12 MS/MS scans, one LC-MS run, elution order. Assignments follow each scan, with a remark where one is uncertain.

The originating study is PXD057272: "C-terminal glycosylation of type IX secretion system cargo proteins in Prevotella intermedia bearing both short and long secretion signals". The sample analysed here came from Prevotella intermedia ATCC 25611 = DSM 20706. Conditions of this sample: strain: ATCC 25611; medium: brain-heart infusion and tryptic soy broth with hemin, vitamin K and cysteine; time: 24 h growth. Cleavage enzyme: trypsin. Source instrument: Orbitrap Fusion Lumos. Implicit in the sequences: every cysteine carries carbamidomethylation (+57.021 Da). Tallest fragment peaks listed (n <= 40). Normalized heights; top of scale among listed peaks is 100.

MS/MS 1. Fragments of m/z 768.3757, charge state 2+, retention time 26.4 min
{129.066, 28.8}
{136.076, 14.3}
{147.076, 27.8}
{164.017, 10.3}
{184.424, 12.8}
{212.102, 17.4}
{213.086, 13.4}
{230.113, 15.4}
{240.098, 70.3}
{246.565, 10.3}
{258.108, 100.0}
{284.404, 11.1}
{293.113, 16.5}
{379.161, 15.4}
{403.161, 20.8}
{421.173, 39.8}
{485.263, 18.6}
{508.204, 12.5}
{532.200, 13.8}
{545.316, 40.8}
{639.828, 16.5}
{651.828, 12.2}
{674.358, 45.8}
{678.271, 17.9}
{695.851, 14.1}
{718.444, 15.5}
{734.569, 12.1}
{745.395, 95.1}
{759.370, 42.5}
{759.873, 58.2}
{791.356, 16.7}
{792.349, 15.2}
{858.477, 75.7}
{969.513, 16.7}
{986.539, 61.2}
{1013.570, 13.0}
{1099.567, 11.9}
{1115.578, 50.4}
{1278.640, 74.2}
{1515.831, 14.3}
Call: (ac)-SQYEQLAEQNRK [highly likely, 85%]; else none of these [less likely, 15%]
Elemental formula: C64H102N20O24
Theoretical neutral mass: 1534.7376 Da
Matched intensity: 77%
Organism: Homo sapiens
Peak assignments: 136.076 -> Y immonium, 230.113 -> a2, 240.098 -> b2-H2O, 258.108 -> b2, 293.113 -> int. YE, 403.161 -> b3-H2O, 421.173 -> b3, 485.263 -> y8-NH3^2, 532.200 -> b4-H2O, 545.316 -> y4, 639.828 -> y10^2, 674.358 -> y5, 678.271 -> b5, 745.395 -> y6, 759.370 -> precursor-H2O^2, 759.873 -> precursor-H2O^2 iso1, 791.356 -> b6, 858.477 -> y7, 969.513 -> y8-NH3, 986.539 -> y8, 1115.578 -> y9, 1278.640 -> y10

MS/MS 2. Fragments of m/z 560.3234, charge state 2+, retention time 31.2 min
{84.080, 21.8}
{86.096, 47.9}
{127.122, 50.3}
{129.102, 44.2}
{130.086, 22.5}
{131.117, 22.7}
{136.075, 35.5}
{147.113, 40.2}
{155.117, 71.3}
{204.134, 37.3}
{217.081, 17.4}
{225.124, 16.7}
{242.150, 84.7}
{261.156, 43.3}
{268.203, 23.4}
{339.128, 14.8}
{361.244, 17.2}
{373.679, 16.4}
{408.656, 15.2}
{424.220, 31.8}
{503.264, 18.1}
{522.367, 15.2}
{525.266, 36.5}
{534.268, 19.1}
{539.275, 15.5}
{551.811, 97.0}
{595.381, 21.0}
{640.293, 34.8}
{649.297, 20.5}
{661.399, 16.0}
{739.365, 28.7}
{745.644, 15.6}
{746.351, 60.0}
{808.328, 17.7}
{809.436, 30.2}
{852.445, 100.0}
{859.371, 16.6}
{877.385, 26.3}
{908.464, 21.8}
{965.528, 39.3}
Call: (+26)-KIIVDTYGGK [highly likely, 90%]
Theoretical neutral mass: 1118.6336 Da
Matched intensity: 64%
Organism: Prevotella intermedia
Peak assignments: 84.080 -> K-NH3 immonium, 86.096 -> L/I immonium, 127.122 -> a1, 129.102 -> y1-H2O, 130.086 -> y1-NH3, 136.075 -> Y immonium, 147.113 -> y1, 155.117 -> b1, 204.134 -> y2, 217.081 -> int. DT, 261.156 -> y3, 268.203 -> b2, 424.220 -> y4, 525.266 -> y5, 551.811 -> precursor-NH3^2, 595.381 -> b5, 640.293 -> y6, 739.365 -> y7, 852.445 -> y8, 965.528 -> y9

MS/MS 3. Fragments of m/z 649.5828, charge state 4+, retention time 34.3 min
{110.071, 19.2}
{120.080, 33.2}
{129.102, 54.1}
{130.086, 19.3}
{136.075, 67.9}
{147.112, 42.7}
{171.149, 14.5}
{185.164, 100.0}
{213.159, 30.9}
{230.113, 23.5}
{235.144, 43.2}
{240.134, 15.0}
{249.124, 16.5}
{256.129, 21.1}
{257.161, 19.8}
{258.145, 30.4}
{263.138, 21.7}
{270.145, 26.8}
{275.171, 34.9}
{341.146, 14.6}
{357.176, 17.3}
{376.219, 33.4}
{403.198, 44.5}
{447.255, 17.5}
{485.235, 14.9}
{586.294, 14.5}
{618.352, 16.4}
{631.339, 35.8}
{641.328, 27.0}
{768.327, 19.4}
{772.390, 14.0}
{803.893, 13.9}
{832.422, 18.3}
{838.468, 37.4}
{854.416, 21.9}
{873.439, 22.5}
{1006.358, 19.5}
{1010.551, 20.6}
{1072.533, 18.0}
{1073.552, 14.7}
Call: VLNDKFGITDGLM(ox)TTVHSTTATQK selected as M+1 [highly likely, 85%]; else none of these [less likely, 15%]
Elemental formula: C111H184N30O39S
Theoretical neutral mass: 2593.3058 Da
Matched intensity: 54%
Peak assignments: 110.071 -> H immonium, 120.080 -> F immonium, 129.102 -> y1-H2O, 130.086 -> y1-NH3, 147.112 -> y1, 185.164 -> a2, 213.159 -> b2, 230.113 -> int. TQ, 257.161 -> y2-H2O, 258.145 -> y2-NH3, 275.171 -> y2, 376.219 -> y3, 447.255 -> y4, 631.339 -> y6-H2O, 803.893 -> y15^2, 832.422 -> y23^3, 854.416 -> y16^2, 873.439 -> y8, 1073.552 -> y10

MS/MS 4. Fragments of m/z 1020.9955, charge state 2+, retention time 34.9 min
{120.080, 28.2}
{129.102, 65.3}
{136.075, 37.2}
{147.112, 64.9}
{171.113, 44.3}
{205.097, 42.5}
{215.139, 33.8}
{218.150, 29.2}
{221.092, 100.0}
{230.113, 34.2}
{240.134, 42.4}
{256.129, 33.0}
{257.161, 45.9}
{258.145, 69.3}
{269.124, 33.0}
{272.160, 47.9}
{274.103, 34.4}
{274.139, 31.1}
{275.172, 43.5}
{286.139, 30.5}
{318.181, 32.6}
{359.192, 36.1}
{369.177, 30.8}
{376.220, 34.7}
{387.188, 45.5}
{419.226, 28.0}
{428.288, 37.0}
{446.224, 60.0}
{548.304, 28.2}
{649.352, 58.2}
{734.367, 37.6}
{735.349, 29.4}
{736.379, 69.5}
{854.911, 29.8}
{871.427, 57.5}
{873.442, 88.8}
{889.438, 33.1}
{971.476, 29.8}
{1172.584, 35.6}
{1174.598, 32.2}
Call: FGITDGLM(ox)TTVH(ox)STTATQK [less likely, 35%]; else none of these [more likely than not, 65%]
Peak assignments: 120.080 -> F immonium, 129.102 -> y1-H2O, 147.112 -> y1, 171.113 -> int. GI, 205.097 -> b2, 215.139 -> int. IT, 230.113 -> int. TQ, 256.129 -> int. TTA-H2O, 257.161 -> y2-H2O, 258.145 -> y2-NH3, 272.160 -> int. GIT, 274.103 -> int. TDG, 274.139 -> int. TTA, 275.172 -> y2, 286.139 -> int. DGL, 318.181 -> b3, 359.192 -> y3-NH3, 376.220 -> y3, 387.188 -> int. GITD, 419.226 -> b4, 548.304 -> y5, 649.352 -> y6, 736.379 -> y7, 871.427 -> y8-H2O, 889.438 -> y8, 971.476 -> y9-NH3, 1172.584 -> y11-H2O

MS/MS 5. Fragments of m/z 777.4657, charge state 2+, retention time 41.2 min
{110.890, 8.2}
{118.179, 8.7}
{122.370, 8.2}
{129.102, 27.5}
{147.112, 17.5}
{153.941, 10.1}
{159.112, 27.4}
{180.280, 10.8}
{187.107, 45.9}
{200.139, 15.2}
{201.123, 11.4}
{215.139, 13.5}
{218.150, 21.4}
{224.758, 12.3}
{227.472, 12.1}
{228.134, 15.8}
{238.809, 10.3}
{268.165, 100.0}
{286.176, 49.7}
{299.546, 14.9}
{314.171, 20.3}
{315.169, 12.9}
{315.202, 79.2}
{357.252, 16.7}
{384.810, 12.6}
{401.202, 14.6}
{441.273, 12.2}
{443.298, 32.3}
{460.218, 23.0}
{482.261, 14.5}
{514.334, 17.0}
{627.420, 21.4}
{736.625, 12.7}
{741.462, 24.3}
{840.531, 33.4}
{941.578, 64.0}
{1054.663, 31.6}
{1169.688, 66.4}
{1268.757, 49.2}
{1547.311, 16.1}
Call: VSVVDLTVNLAKPAK [almost certain, 99%]
Elemental formula: C70H124N18O21
Theoretical neutral mass: 1552.9188 Da
Matched intensity: 81%
Peptide ends: one end was not made by the enzyme
Peak assignments: 129.102 -> y1-H2O, 147.112 -> y1, 159.112 -> a2, 187.107 -> b2, 200.139 -> y2-H2O, 201.123 -> y2-NH3, 215.139 -> int. LT, 218.150 -> y2, 228.134 -> int. NL, 268.165 -> b3-H2O, 286.176 -> b3, 314.171 -> int. VVD, 315.169 -> int. TVN, 315.202 -> y3, 401.202 -> int. SVVD, 443.298 -> y4, 482.261 -> b5-H2O, 514.334 -> y5, 627.420 -> y6, 741.462 -> y7, 840.531 -> y8, 941.578 -> y9, 1054.663 -> y10, 1169.688 -> y11, 1268.757 -> y12

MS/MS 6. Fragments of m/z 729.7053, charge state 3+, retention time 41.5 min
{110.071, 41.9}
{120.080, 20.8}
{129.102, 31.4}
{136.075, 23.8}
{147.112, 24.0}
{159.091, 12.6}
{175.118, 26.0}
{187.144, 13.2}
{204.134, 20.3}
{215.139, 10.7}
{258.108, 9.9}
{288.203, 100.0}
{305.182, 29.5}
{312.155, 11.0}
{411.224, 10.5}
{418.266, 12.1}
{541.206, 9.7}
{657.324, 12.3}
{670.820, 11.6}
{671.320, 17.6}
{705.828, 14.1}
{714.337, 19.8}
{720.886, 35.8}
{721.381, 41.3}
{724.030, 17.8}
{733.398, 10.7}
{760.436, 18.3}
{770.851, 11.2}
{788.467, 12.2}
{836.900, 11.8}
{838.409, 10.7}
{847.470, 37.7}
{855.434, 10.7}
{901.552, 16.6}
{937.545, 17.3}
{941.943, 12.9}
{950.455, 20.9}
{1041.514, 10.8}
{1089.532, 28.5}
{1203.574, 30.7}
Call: not identified

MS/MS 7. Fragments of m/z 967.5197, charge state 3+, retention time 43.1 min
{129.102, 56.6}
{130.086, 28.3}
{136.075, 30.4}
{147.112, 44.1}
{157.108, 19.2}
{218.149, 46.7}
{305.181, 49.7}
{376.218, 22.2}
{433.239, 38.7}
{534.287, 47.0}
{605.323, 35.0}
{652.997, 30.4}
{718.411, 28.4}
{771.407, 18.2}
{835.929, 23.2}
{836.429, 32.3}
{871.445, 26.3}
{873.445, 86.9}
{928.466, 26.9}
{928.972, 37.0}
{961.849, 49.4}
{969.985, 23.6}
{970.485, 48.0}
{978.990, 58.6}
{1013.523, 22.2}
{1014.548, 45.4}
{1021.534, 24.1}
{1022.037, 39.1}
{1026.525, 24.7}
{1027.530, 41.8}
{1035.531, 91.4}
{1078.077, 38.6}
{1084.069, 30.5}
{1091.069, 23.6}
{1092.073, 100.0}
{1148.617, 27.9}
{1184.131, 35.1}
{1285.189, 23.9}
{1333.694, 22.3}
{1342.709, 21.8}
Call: RP(ox)FIVEDERGNVIEANTLIIATGASAK [more likely than not, 65%]; else none of these [less likely, 35%]
Peak assignments: 129.102 -> y1-H2O, 130.086 -> y1-NH3, 147.112 -> y1, 218.149 -> y2, 305.181 -> y3, 376.218 -> y4, 433.239 -> y5, 534.287 -> y6, 605.323 -> y7, 718.411 -> y8, 771.407 -> b13^2, 835.929 -> b14^2, 836.429 -> b14^2 iso1, 871.445 -> b15^2, 873.445 -> b7, 928.466 -> b16^2, 928.972 -> b16^2 iso1, 961.849 -> precursor-NH3^3, 969.985 -> b17-H2O^2, 970.485 -> b17-NH3^2, 978.990 -> b17^2, 1014.548 -> y20^2, 1026.525 -> b18-H2O^2, 1035.531 -> b18^2, 1092.073 -> b19^2, 1148.617 -> b20^2, 1184.131 -> b21^2, 1333.694 -> b25-NH3^2, 1342.709 -> y14-NH3

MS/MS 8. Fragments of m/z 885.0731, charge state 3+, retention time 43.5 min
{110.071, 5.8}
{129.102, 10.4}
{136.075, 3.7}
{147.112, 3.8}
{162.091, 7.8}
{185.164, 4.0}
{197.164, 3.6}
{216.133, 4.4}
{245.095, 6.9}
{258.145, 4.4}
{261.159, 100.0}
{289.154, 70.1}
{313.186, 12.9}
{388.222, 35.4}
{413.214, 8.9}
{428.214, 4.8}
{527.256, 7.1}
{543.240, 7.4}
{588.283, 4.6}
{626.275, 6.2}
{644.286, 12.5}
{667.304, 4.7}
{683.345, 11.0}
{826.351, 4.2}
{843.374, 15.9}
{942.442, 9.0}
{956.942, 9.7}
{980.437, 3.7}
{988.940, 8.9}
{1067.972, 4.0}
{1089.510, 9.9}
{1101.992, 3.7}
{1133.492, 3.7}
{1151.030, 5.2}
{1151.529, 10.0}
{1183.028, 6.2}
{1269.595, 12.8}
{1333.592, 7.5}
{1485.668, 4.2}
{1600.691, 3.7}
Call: (+26)-YVVMSAPSKDDTPM(ox)FVCGVNHEK [more likely than not, 80%]; else none of these [less likely, 20%]
Peak assignments: 110.071 -> H immonium, 129.102 -> y1-H2O, 136.075 -> Y immonium, 147.112 -> y1, 162.091 -> a1, 216.133 -> int. SK, 245.095 -> int. PM(ox), 258.145 -> y2-H2O, 261.159 -> a2, 289.154 -> b2, 313.186 -> int. PSK, 388.222 -> b3, 413.214 -> y3, 428.214 -> int. PSKD, 527.256 -> y4, 543.240 -> int. PSKDD, 588.283 -> b5-H2O, 644.286 -> int. PSKDDT, 667.304 -> y11^2, 683.345 -> y6, 826.351 -> y7-NH3, 843.374 -> y7, 942.442 -> y8, 956.942 -> y17-CH4SO^2, 980.437 -> y17-NH3^2, 988.940 -> y17^2, 1067.972 -> y19^2, 1089.510 -> y9, 1133.492 -> y20^2, 1151.030 -> y21-CH4SO^2, 1151.529 -> y21-CH4SO^2 iso1, 1183.028 -> y21^2, 1269.595 -> y11-CH4SO, 1333.592 -> y11, 1485.668 -> y13-CH4SO, 1600.691 -> y14-CH4SO

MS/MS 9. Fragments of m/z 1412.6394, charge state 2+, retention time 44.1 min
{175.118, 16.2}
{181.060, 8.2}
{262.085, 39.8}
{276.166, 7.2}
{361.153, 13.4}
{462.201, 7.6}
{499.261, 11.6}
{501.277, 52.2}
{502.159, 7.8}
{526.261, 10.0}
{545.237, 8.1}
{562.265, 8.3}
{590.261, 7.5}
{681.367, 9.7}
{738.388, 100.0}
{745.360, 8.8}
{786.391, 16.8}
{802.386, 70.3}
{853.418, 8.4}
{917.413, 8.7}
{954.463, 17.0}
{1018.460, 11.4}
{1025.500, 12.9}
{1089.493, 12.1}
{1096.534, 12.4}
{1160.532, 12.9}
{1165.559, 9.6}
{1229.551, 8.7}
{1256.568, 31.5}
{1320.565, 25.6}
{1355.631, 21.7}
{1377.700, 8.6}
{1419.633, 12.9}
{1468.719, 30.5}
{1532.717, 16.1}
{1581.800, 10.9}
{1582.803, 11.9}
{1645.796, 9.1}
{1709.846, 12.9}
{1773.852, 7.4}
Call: NMVTGAAQM(diox)DGAILVCAATDGPM(ox)PQTR [about even, 50%]; else NM(diox)VTGAAQMDGAILVCAATDGPM(ox)PQTR [less likely, 30%]; else none of these [less likely, 20%]
The site of the modification is ambiguous.
Peak assignments, assuming the first: 175.118 -> y1, 276.166 -> y2, 501.277 -> y4, 681.367 -> y6-CH4SO, 738.388 -> y7-CH4SO, 745.360 -> y6, 802.386 -> y7, 853.418 -> y8-CH4SO, 917.413 -> y8, 954.463 -> y9-CH4SO, 1018.460 -> y9, 1025.500 -> y10-CH4SO, 1089.493 -> y10, 1096.534 -> y11-CH4SO, 1160.532 -> y11, 1256.568 -> y12-CH4SO, 1320.565 -> y12, 1355.631 -> y13-CH4SO, 1419.633 -> y13, 1468.719 -> y14-CH4SO, 1532.717 -> y14, 1581.800 -> y15-CH4SO, 1582.803 -> y15-CH4SO iso1, 1645.796 -> y15, 1773.852 -> y17

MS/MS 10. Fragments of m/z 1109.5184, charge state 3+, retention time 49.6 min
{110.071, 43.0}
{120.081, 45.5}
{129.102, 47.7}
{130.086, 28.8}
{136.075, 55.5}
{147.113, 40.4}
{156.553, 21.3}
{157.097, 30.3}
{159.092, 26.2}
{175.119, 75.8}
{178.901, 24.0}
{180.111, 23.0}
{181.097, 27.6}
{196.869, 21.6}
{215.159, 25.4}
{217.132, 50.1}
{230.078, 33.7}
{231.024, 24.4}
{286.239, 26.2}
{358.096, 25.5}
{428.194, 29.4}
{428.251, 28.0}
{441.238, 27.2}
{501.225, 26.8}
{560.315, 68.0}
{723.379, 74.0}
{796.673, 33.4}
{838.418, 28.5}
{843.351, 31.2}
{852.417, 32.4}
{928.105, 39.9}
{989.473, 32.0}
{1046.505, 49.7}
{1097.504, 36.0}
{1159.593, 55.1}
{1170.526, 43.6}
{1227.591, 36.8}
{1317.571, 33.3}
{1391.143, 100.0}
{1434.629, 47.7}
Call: VGSGPFPTELFDETGDKLCDLGHEYGAVTGR selected as M+2 [highly likely, 90%]
Elemental formula: C145H218N38O50S
Theoretical neutral mass: 3323.5405 Da
Matched intensity: 47%
Organism: Prevotella intermedia
Peak assignments: 110.071 -> H immonium, 120.081 -> F immonium, 129.102 -> a2, 136.075 -> Y immonium, 157.097 -> b2, 175.119 -> y1, 560.315 -> y6, 723.379 -> y7, 838.418 -> y15^2, 852.417 -> y8, 989.473 -> y9, 1046.505 -> y10, 1159.593 -> y11, 1170.526 -> y21^2, 1434.629 -> y13

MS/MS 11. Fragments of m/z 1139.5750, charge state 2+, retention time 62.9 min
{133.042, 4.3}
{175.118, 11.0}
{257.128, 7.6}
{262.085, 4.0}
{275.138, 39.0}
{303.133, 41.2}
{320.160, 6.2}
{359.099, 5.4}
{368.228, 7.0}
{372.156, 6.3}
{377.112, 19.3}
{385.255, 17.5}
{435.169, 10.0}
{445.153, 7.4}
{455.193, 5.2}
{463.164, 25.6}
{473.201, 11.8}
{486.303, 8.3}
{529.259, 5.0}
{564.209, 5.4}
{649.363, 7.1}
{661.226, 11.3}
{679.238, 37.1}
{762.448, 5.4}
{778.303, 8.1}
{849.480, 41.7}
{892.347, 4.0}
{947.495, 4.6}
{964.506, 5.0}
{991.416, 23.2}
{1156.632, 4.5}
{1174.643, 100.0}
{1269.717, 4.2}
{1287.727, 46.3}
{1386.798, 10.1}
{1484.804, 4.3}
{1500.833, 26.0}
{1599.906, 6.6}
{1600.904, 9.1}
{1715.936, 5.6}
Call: (+26)-EFCTDVNVLPIDSIYTPIR [highly likely, 90%]
Theoretical neutral mass: 2277.1351 Da
Matched intensity: 91%
Organism: Prevotella intermedia
Peak assignments: 133.042 -> C(cam) immonium, 175.118 -> y1, 262.085 -> int. CT, 275.138 -> a2, 303.133 -> b2, 359.099 -> int. CTD-H2O, 368.228 -> y3-NH3, 377.112 -> int. CTD, 385.255 -> y3, 435.169 -> a3, 445.153 -> b3-H2O, 463.164 -> b3, 486.303 -> y4, 564.209 -> b4, 649.363 -> y5, 661.226 -> b5-H2O, 679.238 -> b5, 762.448 -> y6, 778.303 -> b6, 849.480 -> y7, 892.347 -> b7, 964.506 -> y8, 991.416 -> b8, 1156.632 -> y10-H2O, 1174.643 -> y10, 1269.717 -> y11-H2O, 1287.727 -> y11, 1386.798 -> y12, 1500.833 -> y13, 1599.906 -> y14, 1600.904 -> y14 iso1

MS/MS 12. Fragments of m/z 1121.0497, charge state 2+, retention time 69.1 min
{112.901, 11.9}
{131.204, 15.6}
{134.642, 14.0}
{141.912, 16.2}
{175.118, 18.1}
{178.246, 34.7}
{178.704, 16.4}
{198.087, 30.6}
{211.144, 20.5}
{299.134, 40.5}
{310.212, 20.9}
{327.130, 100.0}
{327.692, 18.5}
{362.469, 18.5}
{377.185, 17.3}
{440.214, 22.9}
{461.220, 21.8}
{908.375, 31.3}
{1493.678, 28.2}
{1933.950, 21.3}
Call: (+26)-NGELPLVVDLWATWCGPCK [about even, 40%]; else none of these [about even, 60%]
Peak assignments: 198.087 -> b2, 211.144 -> int. LP, 299.134 -> a3, 310.212 -> int. PLV, 327.130 -> b3, 440.214 -> b4, 461.220 -> y4, 908.375 -> y7